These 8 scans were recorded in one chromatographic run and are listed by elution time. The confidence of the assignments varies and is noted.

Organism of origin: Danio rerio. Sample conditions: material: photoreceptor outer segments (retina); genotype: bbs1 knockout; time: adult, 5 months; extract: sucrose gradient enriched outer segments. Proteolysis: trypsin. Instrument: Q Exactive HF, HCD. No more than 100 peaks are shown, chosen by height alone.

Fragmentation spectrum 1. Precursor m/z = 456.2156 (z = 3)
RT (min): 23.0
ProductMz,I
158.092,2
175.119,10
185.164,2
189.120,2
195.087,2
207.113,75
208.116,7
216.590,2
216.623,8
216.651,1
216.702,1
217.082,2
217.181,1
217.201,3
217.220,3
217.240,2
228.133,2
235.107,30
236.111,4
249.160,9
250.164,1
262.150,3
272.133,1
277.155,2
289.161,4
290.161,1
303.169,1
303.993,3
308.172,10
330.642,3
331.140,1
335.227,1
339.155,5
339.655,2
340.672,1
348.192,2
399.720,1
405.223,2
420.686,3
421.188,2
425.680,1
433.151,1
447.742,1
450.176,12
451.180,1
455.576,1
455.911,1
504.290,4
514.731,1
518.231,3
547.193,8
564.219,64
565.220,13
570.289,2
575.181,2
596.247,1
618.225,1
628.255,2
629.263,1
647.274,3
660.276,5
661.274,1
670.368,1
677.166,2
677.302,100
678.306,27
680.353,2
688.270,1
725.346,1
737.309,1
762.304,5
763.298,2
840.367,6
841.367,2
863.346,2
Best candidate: HGIPVTDENDNR - probable, 90%
Elemental formula: C55H87N19O22
Intensity explained: 9%
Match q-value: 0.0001
Observed mass: 1365.625 Da
Marked peaks:
175.119 y1
289.161 y2
518.231 y4
647.274 y5
762.304 y6
863.346 y7
195.087 b2
308.172 b3
405.223 b4
504.290 b5
158.092 y1-NH3
272.133 y2-NH3
Probable second peptide in the scan: AYLNC[+57.0215]DR, charge 2, m/z 456.21; its peaks: b2 235.107, b3 348.192, y3 450.176, y4 564.219, y5 677.302, y6 840.367

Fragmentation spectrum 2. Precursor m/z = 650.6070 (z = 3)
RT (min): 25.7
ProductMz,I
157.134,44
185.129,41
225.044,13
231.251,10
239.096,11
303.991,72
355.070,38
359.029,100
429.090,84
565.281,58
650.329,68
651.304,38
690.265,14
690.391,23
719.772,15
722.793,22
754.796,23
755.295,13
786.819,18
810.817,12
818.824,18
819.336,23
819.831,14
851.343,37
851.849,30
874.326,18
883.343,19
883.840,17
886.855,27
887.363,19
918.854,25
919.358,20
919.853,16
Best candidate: LAEQAERYDDM[+15.9949]ASC[+57.0215]M[+15.9949]K - probable, 90%
Elemental formula: C77H124N22O31S3
Intensity explained: 34%
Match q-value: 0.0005
Observed mass: 1948.799 Da
Marked peaks:
754.796 y12++
818.824 y13++
883.343 y14++
918.854 y15++
185.129 b2
722.793 y12-CH4SO++
786.819 y13-CH4SO++
851.343 y14-CH4SO++
157.134 a2
755.295 y12++ iso1
851.849 y14-CH4SO++ iso1
883.840 y14++ iso1
919.358 y15++ iso1
919.853 y15++ iso2

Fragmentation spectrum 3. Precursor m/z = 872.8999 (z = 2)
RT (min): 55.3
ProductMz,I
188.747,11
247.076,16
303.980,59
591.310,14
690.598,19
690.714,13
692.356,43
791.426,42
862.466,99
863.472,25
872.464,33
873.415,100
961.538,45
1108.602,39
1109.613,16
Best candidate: MDENM[+15.9949]FVAVTSTNAAK - probable, 85%; alternatively M[+15.9949]DENMFVAVTSTNAAK - outside chance, 5%
The peaks do not settle the modification site.
Elemental formula: C72H117N19O27S2
Intensity explained: 59%
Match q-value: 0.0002
Observed mass: 1743.785 Da
Marked peaks (first sequence):
591.310 y6
692.356 y7
791.426 y8
862.466 y9
961.538 y10
1108.602 y11
247.076 b2
863.472 y9 iso1
1109.613 y11 iso1

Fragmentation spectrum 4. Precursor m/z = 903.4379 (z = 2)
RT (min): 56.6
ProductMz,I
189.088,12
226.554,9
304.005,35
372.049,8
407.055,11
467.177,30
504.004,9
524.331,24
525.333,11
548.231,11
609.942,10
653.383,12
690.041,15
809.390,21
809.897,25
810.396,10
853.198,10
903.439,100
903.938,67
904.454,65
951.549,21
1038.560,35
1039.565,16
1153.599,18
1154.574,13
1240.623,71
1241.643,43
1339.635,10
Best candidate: TSYDVSDSGQLEHIVR - secure, 99%
Elemental formula: C76H120N22O29
Intensity explained: 67%
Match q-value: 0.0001
Observed mass: 1804.861 Da
Marked peaks:
524.331 y4
653.383 y5
951.549 y8
1038.560 y9
1153.599 y10
1240.623 y11
809.390 y14++
189.088 b2
467.177 b4
548.231 b5-H2O
903.439 parent++
525.333 y4 iso1
809.897 y14++ iso1
810.396 y14++ iso2
903.938 parent++ iso1
1039.565 y9 iso1

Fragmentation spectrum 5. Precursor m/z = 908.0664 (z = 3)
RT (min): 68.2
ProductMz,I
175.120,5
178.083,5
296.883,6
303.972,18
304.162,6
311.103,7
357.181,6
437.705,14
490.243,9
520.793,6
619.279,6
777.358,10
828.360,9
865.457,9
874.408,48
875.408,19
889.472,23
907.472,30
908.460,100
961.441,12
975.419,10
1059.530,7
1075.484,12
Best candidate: LDQAAEEAM[+15.9949]VSELDENSPGTEWER - probable, 90%
Elemental formula: C112H172N30O47S
Intensity explained: 42%
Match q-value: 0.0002
Observed mass: 2721.177 Da
Marked peaks:
175.120 y1
304.162 y2
490.243 y3
619.279 y4
777.358 y6
874.408 y7
437.705 y7++
961.441 y8
1075.484 y9
357.181 b3
975.419 b9
875.408 y7 iso1

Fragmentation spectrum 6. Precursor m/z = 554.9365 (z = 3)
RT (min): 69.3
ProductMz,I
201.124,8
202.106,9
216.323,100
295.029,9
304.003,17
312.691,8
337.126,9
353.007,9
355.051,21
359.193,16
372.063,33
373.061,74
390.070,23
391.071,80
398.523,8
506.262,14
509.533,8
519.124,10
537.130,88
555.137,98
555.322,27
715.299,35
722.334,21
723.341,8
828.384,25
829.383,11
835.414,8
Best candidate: DRVNDDLLSEFPDK - favoured, 65%; alternatively DRVNDDLISEFPDK - outside chance, 25%
I/L variants: identical fragment masses.
Observed mass: 1661.788 Da
Marked peaks (first sequence):
359.193 y3
506.262 y4
722.334 y6
835.414 y7
715.299 b6
828.384 b7
723.341 y6 iso1
829.383 b7 iso1

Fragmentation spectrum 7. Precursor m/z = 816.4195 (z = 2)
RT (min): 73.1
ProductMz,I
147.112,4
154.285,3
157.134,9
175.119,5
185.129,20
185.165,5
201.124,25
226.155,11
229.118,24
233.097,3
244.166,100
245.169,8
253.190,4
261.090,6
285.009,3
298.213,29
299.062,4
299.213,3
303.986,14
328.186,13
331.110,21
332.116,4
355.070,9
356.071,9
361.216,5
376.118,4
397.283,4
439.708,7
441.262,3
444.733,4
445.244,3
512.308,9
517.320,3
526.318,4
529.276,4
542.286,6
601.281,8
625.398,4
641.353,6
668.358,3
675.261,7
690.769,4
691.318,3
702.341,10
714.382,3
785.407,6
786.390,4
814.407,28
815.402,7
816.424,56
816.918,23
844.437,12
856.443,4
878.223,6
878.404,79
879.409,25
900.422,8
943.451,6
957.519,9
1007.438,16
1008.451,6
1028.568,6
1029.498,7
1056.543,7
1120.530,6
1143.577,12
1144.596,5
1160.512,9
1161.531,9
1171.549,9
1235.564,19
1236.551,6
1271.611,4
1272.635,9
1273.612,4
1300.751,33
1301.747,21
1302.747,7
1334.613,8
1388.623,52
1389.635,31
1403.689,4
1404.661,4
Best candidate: AILVDLEPGTM[+15.9949]DSVR - favoured, 80%; alternatively ALLVDLEPGTM[+15.9949]DSVR - outside chance, 15%
I/L variants: identical fragment masses.
Observed mass: 1630.824 Da
Marked peaks (first sequence):
175.119 y1
361.216 y3
878.404 y8
439.708 y8++
1007.438 y9
1120.530 y10
1235.564 y11
1334.613 y12
185.129 b2
298.213 b3
397.283 b4
512.308 b5
625.398 b6
1271.611 b12
814.407 y8-CH4SO
943.451 y9-CH4SO
157.134 a2
816.424 parent++
328.186 int. LVD
816.918 parent++ iso1
879.409 y8 iso1
Probable second peptide in the scan: DIMEDAIEDKLDPK, charge 2, m/z 816.40; its peaks: y1 147.112, b2 229.118, y2 244.166, b6 675.261, y7 844.437, y8 957.519, y9 1028.568, b10 1160.512, y11 1272.635, b12 1388.623

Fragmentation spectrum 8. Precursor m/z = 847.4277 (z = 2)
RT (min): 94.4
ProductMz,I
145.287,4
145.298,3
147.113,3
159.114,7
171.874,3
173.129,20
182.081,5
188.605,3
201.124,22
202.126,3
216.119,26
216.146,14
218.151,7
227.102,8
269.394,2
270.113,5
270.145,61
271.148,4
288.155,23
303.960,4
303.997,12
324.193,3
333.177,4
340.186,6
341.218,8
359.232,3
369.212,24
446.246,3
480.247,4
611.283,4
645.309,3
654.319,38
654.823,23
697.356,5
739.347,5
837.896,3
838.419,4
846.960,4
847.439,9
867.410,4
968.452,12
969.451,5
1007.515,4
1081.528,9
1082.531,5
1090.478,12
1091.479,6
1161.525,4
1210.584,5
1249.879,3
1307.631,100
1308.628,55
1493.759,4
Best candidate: SLSVPELTQQMFDAK - secure, 99%
Elemental formula: C74H120N18O25S
Intensity explained: 75%
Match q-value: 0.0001
Observed mass: 1692.841 Da
Marked peaks:
147.113 y1
218.151 y2
333.177 y3
480.247 y4
611.283 y5
739.347 y6
867.410 y7
968.452 y8
1081.528 y9
1210.584 y10
1307.631 y11
654.319 y11++
201.124 b2
288.155 b3
645.309 y11-H2O++
270.145 b3-H2O
369.212 b4-H2O
173.129 a2
838.419 parent-H2O++
227.102 int. PE
340.186 int. PEL
697.356 int. PELTQQ
202.126 b2 iso1
271.148 b3-H2O iso1
654.823 y11++ iso1
969.451 y8 iso1
1082.531 y9 iso1
1308.628 y11 iso1